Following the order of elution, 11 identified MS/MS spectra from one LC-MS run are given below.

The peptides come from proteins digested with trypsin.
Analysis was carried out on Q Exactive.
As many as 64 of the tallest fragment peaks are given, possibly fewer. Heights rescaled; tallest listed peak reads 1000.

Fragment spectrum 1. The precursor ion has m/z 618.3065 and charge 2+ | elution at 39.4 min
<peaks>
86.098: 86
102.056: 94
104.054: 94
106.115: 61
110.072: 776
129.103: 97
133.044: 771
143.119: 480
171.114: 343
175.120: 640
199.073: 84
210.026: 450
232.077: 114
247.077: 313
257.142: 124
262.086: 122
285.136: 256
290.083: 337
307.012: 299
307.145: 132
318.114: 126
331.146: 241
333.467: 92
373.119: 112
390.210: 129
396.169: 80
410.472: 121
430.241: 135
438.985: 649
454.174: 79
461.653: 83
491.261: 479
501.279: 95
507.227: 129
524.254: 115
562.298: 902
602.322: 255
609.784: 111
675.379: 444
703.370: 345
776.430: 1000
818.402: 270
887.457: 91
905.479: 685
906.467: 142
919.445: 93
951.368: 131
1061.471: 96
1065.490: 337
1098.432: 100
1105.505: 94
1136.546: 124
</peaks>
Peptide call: VAC(+57.02)ETLATTNR (0.99)
Mods: carbamidomethylation on C3
Share of listed intensity explained: 53%
Fragment ions:
<peaks>
86.098: 86 immonium L/I
102.056: 94 immonium E
104.054: 94 unknown
106.115: 61 unknown
110.072: 776 unknown
129.103: 97 unknown
133.044: 771 immonium C(cam)
143.119: 480 a2
171.114: 343 b2
175.120: 640 y1
199.073: 84 unknown
210.026: 450 unknown
232.077: 114 int(AC(+57.02))
247.077: 313 unknown
257.142: 124 unknown
262.086: 122 int(C(+57.02)E-CO)
285.136: 256 unknown
290.083: 337 int(C(+57.02)E)
307.012: 299 unknown
307.145: 132 unknown
318.114: 126 unknown
331.146: 241 b3
333.467: 92 unknown
373.119: 112 unknown
390.210: 129 y3
396.169: 80 unknown
410.472: 121 unknown
430.241: 135 unknown
438.985: 649 unknown
454.174: 79 unknown
461.653: 83 unknown
491.261: 479 y4
501.279: 95 unknown
507.227: 129 unknown
524.254: 115 y9-H2O(2+)
562.298: 902 y5
602.322: 255 unknown
609.784: 111 unknown
675.379: 444 y6
703.370: 345 unknown
776.430: 1000 y7
818.402: 270 unknown
887.457: 91 y8-H2O
905.479: 685 y8
906.467: 142 unknown
919.445: 93 unknown
951.368: 131 unknown
1061.471: 96 unknown
1065.490: 337 unknown
1098.432: 100 unknown
1105.505: 94 unknown
1136.546: 124 y10
</peaks>

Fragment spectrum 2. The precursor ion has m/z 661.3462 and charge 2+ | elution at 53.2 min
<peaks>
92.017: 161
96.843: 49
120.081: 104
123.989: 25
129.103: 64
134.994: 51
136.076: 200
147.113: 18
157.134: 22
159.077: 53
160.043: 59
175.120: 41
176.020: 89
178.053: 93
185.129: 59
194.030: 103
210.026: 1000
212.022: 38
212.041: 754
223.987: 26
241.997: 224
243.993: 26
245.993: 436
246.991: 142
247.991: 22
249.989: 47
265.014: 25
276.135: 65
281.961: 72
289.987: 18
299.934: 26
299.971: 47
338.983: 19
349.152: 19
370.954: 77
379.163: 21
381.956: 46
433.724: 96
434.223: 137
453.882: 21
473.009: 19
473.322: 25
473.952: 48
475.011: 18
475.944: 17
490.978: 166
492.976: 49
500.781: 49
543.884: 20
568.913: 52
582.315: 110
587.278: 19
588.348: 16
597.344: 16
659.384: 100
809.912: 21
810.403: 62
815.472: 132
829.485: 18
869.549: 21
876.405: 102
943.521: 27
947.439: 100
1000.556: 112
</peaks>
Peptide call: SAYGQGVADAVRK (0.90)
Mods: none
Share of listed intensity explained: 15%
Fragment ions:
<peaks>
92.017: 161 unknown
96.843: 49 unknown
120.081: 104 unknown
123.989: 25 unknown
129.103: 64 y1-H2O
134.994: 51 unknown
136.076: 200 immonium Y
147.113: 18 y1
157.134: 22 unknown
159.077: 53 b2
160.043: 59 unknown
175.120: 41 unknown
176.020: 89 unknown
178.053: 93 unknown
185.129: 59 unknown
194.030: 103 unknown
210.026: 1000 unknown
212.022: 38 unknown
212.041: 754 unknown
223.987: 26 unknown
241.997: 224 unknown
243.993: 26 unknown
245.993: 436 unknown
246.991: 142 unknown
247.991: 22 unknown
249.989: 47 unknown
265.014: 25 unknown
276.135: 65 unknown
281.961: 72 unknown
289.987: 18 unknown
299.934: 26 unknown
299.971: 47 unknown
338.983: 19 unknown
349.152: 19 unknown
370.954: 77 unknown
379.163: 21 b4
381.956: 46 unknown
433.724: 96 unknown
434.223: 137 unknown
453.882: 21 unknown
473.009: 19 unknown
473.322: 25 y4
473.952: 48 unknown
475.011: 18 unknown
475.944: 17 unknown
490.978: 166 unknown
492.976: 49 unknown
500.781: 49 y10(2+)
543.884: 20 unknown
568.913: 52 unknown
582.315: 110 y11(2+)
587.278: 19 unknown
588.348: 16 y5
597.344: 16 unknown
659.384: 100 y6
809.912: 21 unknown
810.403: 62 unknown
815.472: 132 y8
829.485: 18 unknown
869.549: 21 unknown
876.405: 102 unknown
943.521: 27 unknown
947.439: 100 unknown
1000.556: 112 y10
</peaks>
Probably co-isolated: GAFVASTTPDEAR (2+), giving 175.120 = y1; 276.135 = b3; 587.278 = y5; 876.405 = y8; 947.439 = y9

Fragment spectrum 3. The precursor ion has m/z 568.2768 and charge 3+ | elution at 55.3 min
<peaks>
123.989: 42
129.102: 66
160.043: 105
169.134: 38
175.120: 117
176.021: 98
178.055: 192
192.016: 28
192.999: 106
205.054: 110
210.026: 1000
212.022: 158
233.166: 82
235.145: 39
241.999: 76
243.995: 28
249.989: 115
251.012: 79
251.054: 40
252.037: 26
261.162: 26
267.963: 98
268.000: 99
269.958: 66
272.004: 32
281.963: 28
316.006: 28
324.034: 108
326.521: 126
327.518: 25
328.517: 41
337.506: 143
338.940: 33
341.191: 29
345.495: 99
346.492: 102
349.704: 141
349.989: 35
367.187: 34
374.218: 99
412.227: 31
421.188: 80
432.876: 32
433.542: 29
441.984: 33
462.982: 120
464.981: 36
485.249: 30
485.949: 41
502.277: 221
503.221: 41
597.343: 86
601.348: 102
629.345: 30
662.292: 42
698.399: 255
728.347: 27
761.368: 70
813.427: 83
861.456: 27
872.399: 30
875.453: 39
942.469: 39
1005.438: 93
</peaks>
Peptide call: GPHEPGSVEDPVQGAAR (0.99)
Mods: none
Share of listed intensity explained: 26%
Fragment ions:
<peaks>
123.989: 42 unknown
129.102: 66 unknown
160.043: 105 unknown
169.134: 38 unknown
175.120: 117 y1
176.021: 98 unknown
178.055: 192 unknown
192.016: 28 unknown
192.999: 106 unknown
205.054: 110 unknown
210.026: 1000 unknown
212.022: 158 unknown
233.166: 82 unknown
235.145: 39 unknown
241.999: 76 unknown
243.995: 28 unknown
249.989: 115 unknown
251.012: 79 unknown
251.054: 40 unknown
252.037: 26 unknown
261.162: 26 unknown
267.963: 98 unknown
268.000: 99 unknown
269.958: 66 unknown
272.004: 32 unknown
281.963: 28 unknown
316.006: 28 unknown
324.034: 108 unknown
326.521: 126 unknown
327.518: 25 unknown
328.517: 41 unknown
337.506: 143 unknown
338.940: 33 unknown
341.191: 29 y7-NH3(2+)
345.495: 99 unknown
346.492: 102 unknown
349.704: 141 y7(2+)
349.989: 35 unknown
367.187: 34 unknown
374.218: 99 y4
412.227: 31 unknown
421.188: 80 b4
432.876: 32 unknown
433.542: 29 unknown
441.984: 33 unknown
462.982: 120 unknown
464.981: 36 unknown
485.249: 30 y5-NH3
485.949: 41 unknown
502.277: 221 y5
503.221: 41 b10(2+)
597.343: 86 unknown
601.348: 102 y6
629.345: 30 unknown
662.292: 42 b7
698.399: 255 y7
728.347: 27 unknown
761.368: 70 b8
813.427: 83 y8
861.456: 27 unknown
872.399: 30 b9-H2O
875.453: 39 unknown
942.469: 39 y9
1005.438: 93 b10
</peaks>

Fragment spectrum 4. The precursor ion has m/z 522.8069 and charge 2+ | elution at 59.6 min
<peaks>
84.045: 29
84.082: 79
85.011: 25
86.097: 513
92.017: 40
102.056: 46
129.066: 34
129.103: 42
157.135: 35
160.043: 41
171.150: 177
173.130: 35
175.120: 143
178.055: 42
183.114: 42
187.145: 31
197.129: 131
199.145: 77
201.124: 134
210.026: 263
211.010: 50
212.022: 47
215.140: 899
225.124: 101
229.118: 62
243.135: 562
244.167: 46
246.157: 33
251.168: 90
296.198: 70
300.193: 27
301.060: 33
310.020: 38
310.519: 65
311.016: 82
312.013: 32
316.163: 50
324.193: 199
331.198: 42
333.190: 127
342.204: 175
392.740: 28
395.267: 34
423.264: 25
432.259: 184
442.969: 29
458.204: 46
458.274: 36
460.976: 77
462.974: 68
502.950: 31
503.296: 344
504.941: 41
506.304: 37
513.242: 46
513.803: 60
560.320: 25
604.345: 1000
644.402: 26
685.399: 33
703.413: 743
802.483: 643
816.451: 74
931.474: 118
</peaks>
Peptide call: EIVVTAVSAR (0.99)
Mods: none
Share of listed intensity explained: 75%
Fragment ions:
<peaks>
84.045: 29 immonium E-H2O
84.082: 79 unknown
85.011: 25 unknown
86.097: 513 immonium L/I
92.017: 40 unknown
102.056: 46 a1
129.066: 34 unknown
129.103: 42 unknown
157.135: 35 unknown
160.043: 41 unknown
171.150: 177 int(VV-CO)
173.130: 35 int(VT-CO)
175.120: 143 y1
178.055: 42 unknown
183.114: 42 int(VT-H2O)
187.145: 31 unknown
197.129: 131 unknown
199.145: 77 int(VV)
201.124: 134 int(VT)
210.026: 263 unknown
211.010: 50 unknown
212.022: 47 unknown
215.140: 899 a2
225.124: 101 b2-H2O
229.118: 62 unknown
243.135: 562 b2
244.167: 46 unknown
246.157: 33 y2
251.168: 90 unknown
296.198: 70 unknown
300.193: 27 int(VVT)
301.060: 33 unknown
310.020: 38 unknown
310.519: 65 unknown
311.016: 82 unknown
312.013: 32 unknown
316.163: 50 y3-NH3
324.193: 199 b3-H2O
331.198: 42 unknown
333.190: 127 y3
342.204: 175 b3
392.740: 28 y8-H2O(2+)
395.267: 34 unknown
423.264: 25 b4-H2O
432.259: 184 y4
442.969: 29 unknown
458.204: 46 unknown
458.274: 36 unknown
460.976: 77 unknown
462.974: 68 unknown
502.950: 31 unknown
503.296: 344 y5
504.941: 41 unknown
506.304: 37 unknown
513.242: 46 unknown
513.803: 60 precursor-H2O(2+)
560.320: 25 unknown
604.345: 1000 y6
644.402: 26 unknown
685.399: 33 y7-H2O
703.413: 743 y7
802.483: 643 y8
816.451: 74 unknown
931.474: 118 unknown
</peaks>

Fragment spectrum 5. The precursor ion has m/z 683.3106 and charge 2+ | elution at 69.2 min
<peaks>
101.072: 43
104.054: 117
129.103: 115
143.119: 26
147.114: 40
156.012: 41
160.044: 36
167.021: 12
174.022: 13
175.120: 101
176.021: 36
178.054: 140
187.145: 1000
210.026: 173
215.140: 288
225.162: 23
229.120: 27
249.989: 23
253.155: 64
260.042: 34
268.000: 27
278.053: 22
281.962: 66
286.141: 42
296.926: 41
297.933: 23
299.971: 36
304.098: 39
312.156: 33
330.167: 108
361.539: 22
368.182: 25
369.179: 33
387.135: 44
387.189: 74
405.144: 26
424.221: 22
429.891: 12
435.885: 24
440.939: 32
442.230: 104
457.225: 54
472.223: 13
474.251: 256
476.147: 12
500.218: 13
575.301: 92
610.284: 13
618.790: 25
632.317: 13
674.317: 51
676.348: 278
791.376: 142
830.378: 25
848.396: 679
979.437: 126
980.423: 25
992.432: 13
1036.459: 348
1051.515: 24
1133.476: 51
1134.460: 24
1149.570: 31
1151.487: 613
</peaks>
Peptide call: TLDGMGDTTPAMR (0.99)
Mods: none
Share of listed intensity explained: 75%
Fragment ions:
<peaks>
101.072: 43 unknown
104.054: 117 immonium M
129.103: 115 unknown
143.119: 26 unknown
147.114: 40 unknown
156.012: 41 unknown
160.044: 36 unknown
167.021: 12 unknown
174.022: 13 unknown
175.120: 101 y1
176.021: 36 unknown
178.054: 140 unknown
187.145: 1000 a2
210.026: 173 unknown
215.140: 288 b2
225.162: 23 unknown
229.120: 27 int(LD)
249.989: 23 unknown
253.155: 64 unknown
260.042: 34 unknown
268.000: 27 unknown
278.053: 22 unknown
281.962: 66 unknown
286.141: 42 int(LDG)
296.926: 41 unknown
297.933: 23 unknown
299.971: 36 unknown
304.098: 39 int(DGM)
312.156: 33 b3-H2O
330.167: 108 b3
361.539: 22 unknown
368.182: 25 unknown
369.179: 33 b4-H2O
387.135: 44 unknown
387.189: 74 b4
405.144: 26 int(MGDT)
424.221: 22 unknown
429.891: 12 unknown
435.885: 24 unknown
440.939: 32 unknown
442.230: 104 unknown
457.225: 54 y4-NH3
472.223: 13 unknown
474.251: 256 y4
476.147: 12 unknown
500.218: 13 b5-H2O
575.301: 92 y5
610.284: 13 unknown
618.790: 25 unknown
632.317: 13 unknown
674.317: 51 unknown
676.348: 278 y6
791.376: 142 y7
830.378: 25 unknown
848.396: 679 y8
979.437: 126 y9
980.423: 25 unknown
992.432: 13 unknown
1036.459: 348 y10
1051.515: 24 unknown
1133.476: 51 y11-H2O
1134.460: 24 y11-NH3
1149.570: 31 unknown
1151.487: 613 y11
</peaks>

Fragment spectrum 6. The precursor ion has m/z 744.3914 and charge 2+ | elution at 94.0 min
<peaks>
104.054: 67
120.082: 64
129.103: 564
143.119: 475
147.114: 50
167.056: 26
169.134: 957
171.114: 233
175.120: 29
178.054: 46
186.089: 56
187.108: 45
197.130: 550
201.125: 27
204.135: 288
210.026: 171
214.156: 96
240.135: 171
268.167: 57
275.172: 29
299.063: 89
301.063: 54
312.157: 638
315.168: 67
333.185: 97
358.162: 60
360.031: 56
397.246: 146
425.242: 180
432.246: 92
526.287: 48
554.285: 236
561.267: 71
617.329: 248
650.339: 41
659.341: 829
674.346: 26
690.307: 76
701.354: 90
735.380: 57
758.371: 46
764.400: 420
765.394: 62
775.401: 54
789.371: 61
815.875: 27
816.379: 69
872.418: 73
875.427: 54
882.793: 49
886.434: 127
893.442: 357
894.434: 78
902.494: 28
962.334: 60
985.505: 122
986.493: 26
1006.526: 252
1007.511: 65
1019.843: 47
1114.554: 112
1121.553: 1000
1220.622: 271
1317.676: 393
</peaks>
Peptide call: AVPVDLEFGQVEKG (0.99)
Mods: none
Share of listed intensity explained: 72%
Fragment ions:
<peaks>
104.054: 67 unknown
120.082: 64 immonium F
129.103: 564 unknown
143.119: 475 a2
147.114: 50 unknown
167.056: 26 unknown
169.134: 957 int(VP-CO)
171.114: 233 b2
175.120: 29 unknown
178.054: 46 unknown
186.089: 56 int(GQ)
187.108: 45 y2-NH3
197.130: 550 int(VP)
201.125: 27 unknown
204.135: 288 y2
210.026: 171 unknown
214.156: 96 unknown
240.135: 171 unknown
268.167: 57 b3
275.172: 29 unknown
299.063: 89 unknown
301.063: 54 unknown
312.157: 638 int(PVD)
315.168: 67 y3-H2O
333.185: 97 unknown
358.162: 60 int(DLE)
360.031: 56 unknown
397.246: 146 unknown
425.242: 180 int(PVDL)
432.246: 92 y4
526.287: 48 unknown
554.285: 236 int(PVDLE)
561.267: 71 unknown
617.329: 248 y6
650.339: 41 y12-H2O(2+)
659.341: 829 y12(2+)
674.346: 26 unknown
690.307: 76 unknown
701.354: 90 int(PVDLEF)
735.380: 57 unknown
758.371: 46 unknown
764.400: 420 y7
765.394: 62 unknown
775.401: 54 unknown
789.371: 61 unknown
815.875: 27 unknown
816.379: 69 unknown
872.418: 73 unknown
875.427: 54 y8-H2O
882.793: 49 unknown
886.434: 127 unknown
893.442: 357 y8
894.434: 78 unknown
902.494: 28 unknown
962.334: 60 unknown
985.505: 122 unknown
986.493: 26 unknown
1006.526: 252 y9
1007.511: 65 unknown
1019.843: 47 unknown
1114.554: 112 unknown
1121.553: 1000 y10
1220.622: 271 y11
1317.676: 393 y12
</peaks>

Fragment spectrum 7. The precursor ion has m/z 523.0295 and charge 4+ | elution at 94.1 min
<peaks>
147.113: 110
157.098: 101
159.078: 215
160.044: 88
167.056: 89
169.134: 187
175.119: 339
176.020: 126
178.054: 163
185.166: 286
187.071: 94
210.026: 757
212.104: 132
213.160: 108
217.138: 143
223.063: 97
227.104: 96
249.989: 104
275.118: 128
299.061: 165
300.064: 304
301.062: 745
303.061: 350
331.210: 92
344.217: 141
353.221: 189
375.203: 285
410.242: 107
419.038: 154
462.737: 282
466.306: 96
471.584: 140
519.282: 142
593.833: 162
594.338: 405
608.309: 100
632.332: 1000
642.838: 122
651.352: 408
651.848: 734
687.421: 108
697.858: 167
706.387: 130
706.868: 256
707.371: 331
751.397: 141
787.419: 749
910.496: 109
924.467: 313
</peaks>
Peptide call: IVGTIPNMPEIHGDGAGVGVR (0.90)
Mods: none
Share of listed intensity explained: 31%
Fragment ions:
<peaks>
147.113: 110 unknown
157.098: 101 unknown
159.078: 215 unknown
160.044: 88 unknown
167.056: 89 unknown
169.134: 187 unknown
175.119: 339 y1
176.020: 126 unknown
178.054: 163 unknown
185.166: 286 a2
187.071: 94 unknown
210.026: 757 unknown
212.104: 132 unknown
213.160: 108 b2
217.138: 143 unknown
223.063: 97 unknown
227.104: 96 unknown
249.989: 104 unknown
275.118: 128 unknown
299.061: 165 unknown
300.064: 304 unknown
301.062: 745 unknown
303.061: 350 unknown
331.210: 92 y3
344.217: 141 unknown
353.221: 189 b4-H2O
375.203: 285 unknown
410.242: 107 unknown
419.038: 154 unknown
462.737: 282 y10(2+)
466.306: 96 b5-H2O
471.584: 140 unknown
519.282: 142 y11(2+)
593.833: 162 unknown
594.338: 405 unknown
608.309: 100 unknown
632.332: 1000 y13(2+)
642.838: 122 b12-H2O(2+)
651.352: 408 unknown
651.848: 734 b12(2+)
687.421: 108 unknown
697.858: 167 unknown
706.387: 130 unknown
706.868: 256 unknown
707.371: 331 unknown
751.397: 141 unknown
787.419: 749 unknown
910.496: 109 unknown
924.467: 313 y10
</peaks>

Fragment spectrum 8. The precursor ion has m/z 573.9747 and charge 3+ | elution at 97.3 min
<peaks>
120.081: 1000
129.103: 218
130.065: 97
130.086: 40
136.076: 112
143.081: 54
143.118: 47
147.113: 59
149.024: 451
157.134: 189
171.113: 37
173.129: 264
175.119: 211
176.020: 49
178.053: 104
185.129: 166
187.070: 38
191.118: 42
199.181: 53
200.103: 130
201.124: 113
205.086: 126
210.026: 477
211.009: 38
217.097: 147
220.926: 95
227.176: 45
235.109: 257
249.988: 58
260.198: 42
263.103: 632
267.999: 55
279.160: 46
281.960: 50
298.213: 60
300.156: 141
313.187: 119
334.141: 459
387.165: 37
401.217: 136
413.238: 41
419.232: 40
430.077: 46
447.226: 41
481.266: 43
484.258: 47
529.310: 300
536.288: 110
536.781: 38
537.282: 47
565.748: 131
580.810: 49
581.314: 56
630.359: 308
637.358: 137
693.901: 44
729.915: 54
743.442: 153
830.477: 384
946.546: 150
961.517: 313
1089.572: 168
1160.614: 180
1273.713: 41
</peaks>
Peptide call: FDAIIAQMSITPERK (0.99)
Mods: none
Share of listed intensity explained: 68%
Fragment ions:
<peaks>
120.081: 1000 immonium F
129.103: 218 y1-H2O
130.065: 97 unknown
130.086: 40 y1-NH3
136.076: 112 unknown
143.081: 54 unknown
143.118: 47 unknown
147.113: 59 y1
149.024: 451 unknown
157.134: 189 int(AI-CO)
171.113: 37 unknown
173.129: 264 int(SI-CO)
175.119: 211 unknown
176.020: 49 unknown
178.053: 104 unknown
185.129: 166 int(AI)
187.070: 38 int(DA)
191.118: 42 unknown
199.181: 53 int(II-CO)
200.103: 130 int(AQ)
201.124: 113 int(SI)
205.086: 126 unknown
210.026: 477 unknown
211.009: 38 unknown
217.097: 147 unknown
220.926: 95 unknown
227.176: 45 int(II)
235.109: 257 a2
249.988: 58 unknown
260.198: 42 unknown
263.103: 632 b2
267.999: 55 unknown
279.160: 46 unknown
281.960: 50 unknown
298.213: 60 int(AII)
300.156: 141 int(DAI)
313.187: 119 int(IAQ)
334.141: 459 b3
387.165: 37 unknown
401.217: 136 unknown
413.238: 41 int(DAII)
419.232: 40 a4
430.077: 46 unknown
447.226: 41 b4
481.266: 43 y8(2+)
484.258: 47 unknown
529.310: 300 y4
536.288: 110 y9-H2O(2+)
536.781: 38 y9-NH3(2+)
537.282: 47 y9-NH3(2+) iso1
565.748: 131 unknown
580.810: 49 y10(2+)
581.314: 56 y10(2+) iso1
630.359: 308 y5
637.358: 137 y11(2+)
693.901: 44 y12(2+)
729.915: 54 unknown
743.442: 153 y6
830.477: 384 y7
946.546: 150 unknown
961.517: 313 y8
1089.572: 168 y9
1160.614: 180 y10
1273.713: 41 unknown
</peaks>

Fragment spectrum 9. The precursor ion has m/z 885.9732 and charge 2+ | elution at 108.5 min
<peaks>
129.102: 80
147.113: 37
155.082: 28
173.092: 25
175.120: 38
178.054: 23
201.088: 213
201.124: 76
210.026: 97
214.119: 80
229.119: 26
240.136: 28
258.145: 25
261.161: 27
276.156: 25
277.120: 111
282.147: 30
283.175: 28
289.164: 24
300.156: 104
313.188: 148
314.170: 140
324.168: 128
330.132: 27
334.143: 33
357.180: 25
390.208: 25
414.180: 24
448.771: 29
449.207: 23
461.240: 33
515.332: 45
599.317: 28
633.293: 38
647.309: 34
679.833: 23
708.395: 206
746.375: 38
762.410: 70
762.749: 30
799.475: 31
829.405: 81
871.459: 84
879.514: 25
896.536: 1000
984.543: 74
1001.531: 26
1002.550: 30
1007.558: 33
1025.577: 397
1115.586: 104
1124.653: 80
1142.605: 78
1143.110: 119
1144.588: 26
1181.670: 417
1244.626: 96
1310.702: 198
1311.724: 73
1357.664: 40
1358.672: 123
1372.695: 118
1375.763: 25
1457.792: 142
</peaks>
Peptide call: AEIFEGVEPGGAVLLNR (0.99)
Mods: none
Share of listed intensity explained: 57%
Fragment ions:
<peaks>
129.102: 80 unknown
147.113: 37 unknown
155.082: 28 int(PG)
173.092: 25 a2
175.120: 38 y1
178.054: 23 unknown
201.088: 213 b2
201.124: 76 int(VE-CO)
210.026: 97 unknown
214.119: 80 unknown
229.119: 26 int(VE)
240.136: 28 unknown
258.145: 25 unknown
261.161: 27 int(IF)
276.156: 25 unknown
277.120: 111 int(FE)
282.147: 30 unknown
283.175: 28 unknown
289.164: 24 y2
300.156: 104 unknown
313.188: 148 unknown
314.170: 140 b3
324.168: 128 unknown
330.132: 27 unknown
334.143: 33 int(FEG)
357.180: 25 unknown
390.208: 25 unknown
414.180: 24 unknown
448.771: 29 y9(2+)
449.207: 23 unknown
461.240: 33 b4
515.332: 45 y4
599.317: 28 unknown
633.293: 38 unknown
647.309: 34 b6
679.833: 23 unknown
708.395: 206 unknown
746.375: 38 b7
762.410: 70 unknown
762.749: 30 unknown
799.475: 31 y8
829.405: 81 unknown
871.459: 84 unknown
879.514: 25 y9-NH3
896.536: 1000 y9
984.543: 74 unknown
1001.531: 26 unknown
1002.550: 30 unknown
1007.558: 33 y10-H2O
1025.577: 397 y10
1115.586: 104 unknown
1124.653: 80 y11
1142.605: 78 unknown
1143.110: 119 unknown
1144.588: 26 unknown
1181.670: 417 y12
1244.626: 96 unknown
1310.702: 198 y13
1311.724: 73 unknown
1357.664: 40 unknown
1358.672: 123 unknown
1372.695: 118 unknown
1375.763: 25 unknown
1457.792: 142 y14
</peaks>
Probably co-isolated: GGPGMQEMLYPTSYLK (2+), giving 147.113 = y1; 708.395 = y6; 871.459 = y7; 984.543 = y8; 1115.586 = y9; 1244.626 = y10; 1372.695 = y11

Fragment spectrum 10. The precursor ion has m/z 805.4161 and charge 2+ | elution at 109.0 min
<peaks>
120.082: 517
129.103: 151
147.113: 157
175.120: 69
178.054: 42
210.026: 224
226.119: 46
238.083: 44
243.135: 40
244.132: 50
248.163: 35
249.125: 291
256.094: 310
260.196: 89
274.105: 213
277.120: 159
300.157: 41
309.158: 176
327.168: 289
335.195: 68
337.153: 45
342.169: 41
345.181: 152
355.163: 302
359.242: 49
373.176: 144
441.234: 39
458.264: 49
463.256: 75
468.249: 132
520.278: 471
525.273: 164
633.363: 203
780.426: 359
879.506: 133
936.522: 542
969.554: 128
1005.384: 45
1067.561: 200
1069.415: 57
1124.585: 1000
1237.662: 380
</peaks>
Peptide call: EGSVLGMGVFIGQSTK (0.99)
Mods: none
Share of listed intensity explained: 75%
Fragment ions:
<peaks>
120.082: 517 immonium F
129.103: 151 y1-H2O
147.113: 157 y1
175.120: 69 unknown
178.054: 42 unknown
210.026: 224 unknown
226.119: 46 int(GSV-H2O)
238.083: 44 unknown
243.135: 40 unknown
244.132: 50 int(GSV)
248.163: 35 y2
249.125: 291 unknown
256.094: 310 b3-H2O
260.196: 89 unknown
274.105: 213 b3
277.120: 159 unknown
300.157: 41 unknown
309.158: 176 unknown
327.168: 289 unknown
335.195: 68 y3
337.153: 45 unknown
342.169: 41 unknown
345.181: 152 a4
355.163: 302 b4-H2O
359.242: 49 unknown
373.176: 144 b4
441.234: 39 unknown
458.264: 49 unknown
463.256: 75 y4
468.249: 132 b5-H2O
520.278: 471 y5
525.273: 164 b6-H2O
633.363: 203 y6
780.426: 359 y7
879.506: 133 y8
936.522: 542 y9
969.554: 128 unknown
1005.384: 45 unknown
1067.561: 200 y10
1069.415: 57 unknown
1124.585: 1000 y11
1237.662: 380 y12
</peaks>

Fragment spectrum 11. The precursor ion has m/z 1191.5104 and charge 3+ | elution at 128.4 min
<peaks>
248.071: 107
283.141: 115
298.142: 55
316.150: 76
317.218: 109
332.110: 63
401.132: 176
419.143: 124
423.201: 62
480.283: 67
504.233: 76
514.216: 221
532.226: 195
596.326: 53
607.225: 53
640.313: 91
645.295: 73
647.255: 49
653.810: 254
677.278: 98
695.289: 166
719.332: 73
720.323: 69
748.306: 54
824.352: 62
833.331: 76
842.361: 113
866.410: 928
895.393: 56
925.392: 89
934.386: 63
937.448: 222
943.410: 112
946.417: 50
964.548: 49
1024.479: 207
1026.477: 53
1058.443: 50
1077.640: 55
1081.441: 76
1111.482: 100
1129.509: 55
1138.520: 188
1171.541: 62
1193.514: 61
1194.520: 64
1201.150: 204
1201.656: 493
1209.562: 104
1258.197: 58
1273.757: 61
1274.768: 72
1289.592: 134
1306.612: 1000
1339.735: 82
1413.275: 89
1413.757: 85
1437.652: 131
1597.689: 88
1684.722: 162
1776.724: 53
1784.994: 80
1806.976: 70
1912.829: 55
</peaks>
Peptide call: DTDSLYFTWDTDSIDISC(+57.02)MPANSAPEC(+57.02)YGLK (0.99)
Mods: carbamidomethylation on C18 and carbamidomethylation on C27
Share of listed intensity explained: 70%
Fragment ions:
<peaks>
248.071: 107 int(SC(+57.02))
283.141: 115 int(PAN)
298.142: 55 int(APE)
316.150: 76 int(DSL)
317.218: 109 y3
332.110: 63 b3
401.132: 176 b4-H2O
419.143: 124 b4
423.201: 62 unknown
480.283: 67 y4
504.233: 76 y9-NH3(2+)
514.216: 221 b5-H2O
532.226: 195 b5
596.326: 53 unknown
607.225: 53 unknown
640.313: 91 y5
645.295: 73 y12-NH3(2+)
647.255: 49 unknown
653.810: 254 y12(2+)
677.278: 98 b6-H2O
695.289: 166 b6
719.332: 73 y13(2+)
720.323: 69 unknown
748.306: 54 unknown
824.352: 62 b7-H2O
833.331: 76 unknown
842.361: 113 b7
866.410: 928 y7
895.393: 56 unknown
925.392: 89 b8-H2O
934.386: 63 unknown
937.448: 222 y8
943.410: 112 b8
946.417: 50 unknown
964.548: 49 unknown
1024.479: 207 y9
1026.477: 53 unknown
1058.443: 50 unknown
1077.640: 55 unknown
1081.441: 76 unknown
1111.482: 100 b9-H2O
1129.509: 55 unknown
1138.520: 188 y10
1171.541: 62 unknown
1193.514: 61 unknown
1194.520: 64 unknown
1201.150: 204 unknown
1201.656: 493 unknown
1209.562: 104 y11
1258.197: 58 unknown
1273.757: 61 unknown
1274.768: 72 unknown
1289.592: 134 y12-NH3
1306.612: 1000 y12
1339.735: 82 unknown
1413.275: 89 unknown
1413.757: 85 unknown
1437.652: 131 y13
1597.689: 88 y14
1684.722: 162 y15
1776.724: 53 unknown
1784.994: 80 unknown
1806.976: 70 unknown
1912.829: 55 y17
</peaks>